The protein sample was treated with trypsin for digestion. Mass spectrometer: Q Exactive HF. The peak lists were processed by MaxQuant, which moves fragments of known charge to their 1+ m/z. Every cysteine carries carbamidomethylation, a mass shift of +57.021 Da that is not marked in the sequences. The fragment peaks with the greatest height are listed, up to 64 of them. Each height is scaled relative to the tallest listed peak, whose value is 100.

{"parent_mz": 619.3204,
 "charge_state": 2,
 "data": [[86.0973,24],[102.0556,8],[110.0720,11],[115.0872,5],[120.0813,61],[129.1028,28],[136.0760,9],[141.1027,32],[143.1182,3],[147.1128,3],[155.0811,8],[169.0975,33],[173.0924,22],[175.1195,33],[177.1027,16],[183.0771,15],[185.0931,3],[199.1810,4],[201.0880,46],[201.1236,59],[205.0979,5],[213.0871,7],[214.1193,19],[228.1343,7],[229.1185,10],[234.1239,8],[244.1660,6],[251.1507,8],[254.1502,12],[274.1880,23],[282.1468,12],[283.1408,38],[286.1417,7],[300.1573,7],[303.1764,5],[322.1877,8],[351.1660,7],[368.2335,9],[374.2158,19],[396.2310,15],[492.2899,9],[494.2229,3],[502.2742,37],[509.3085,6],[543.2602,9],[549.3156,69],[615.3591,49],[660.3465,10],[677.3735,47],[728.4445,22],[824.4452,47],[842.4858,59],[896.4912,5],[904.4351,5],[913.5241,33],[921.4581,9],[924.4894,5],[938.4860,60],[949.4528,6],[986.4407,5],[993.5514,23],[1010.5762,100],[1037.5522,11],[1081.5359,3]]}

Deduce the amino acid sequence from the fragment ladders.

For precursor m/z 619.3204 and charge 2+: neutral mass 1236.626 Da.

y ions, from the C-terminus, starting at water plus a proton (19.018):
y1 175.1195: +156.1017 = R
y2 322.1877: +147.0682 = F
y4 492.2899: +170.1022 = a gap that fits A + V, or G + L/I (order open)
y5 549.3156: +57.0257 = G
y6 677.3735: +128.0579 = Q
y7 824.4452: +147.0717 = F
y8 938.4860: +114.0408 = N
y9 1037.5522: +99.0662 = V
From the last y ion to the intact peptide (MH+): 200.08 = a gap that fits A + E (order open)

b series read N-terminus first; origin at a proton (1.007):
b2 201.0880: +200.0807 = a gap that fits A + E (order open)
b3 300.1573: +99.0693 = V

Sequence with mass gaps: <200.0807>VNFQG<170.1022>FR.

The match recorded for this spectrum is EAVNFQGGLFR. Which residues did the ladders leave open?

The gap of 200.0807 is EA, calculated 200.080.
The gap of 170.1022 is GL, calculated 170.106.
Calculated mass 1236.625 Da; observed 1236.626 Da.

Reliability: 0.99
Matched peaks: 86.0973 Imm-L/I, 102.0556 a(1), 120.0813 Imm-F, 173.0924 a(2), 175.1195 y(1), 183.0771 b(2)-18, 201.0880 b(2), 228.1343 internal GGL, 282.1468 b(3)-18, 300.1573 b(3), 322.1877 y(2), 492.2899 y(4), 543.2602 b(5)-18, 549.3156 y(5), 660.3465 y(6)-17, 677.3735 y(6), 824.4452 y(7), 921.4581 y(8)-17, 938.4860 y(8), 1037.5522 y(9)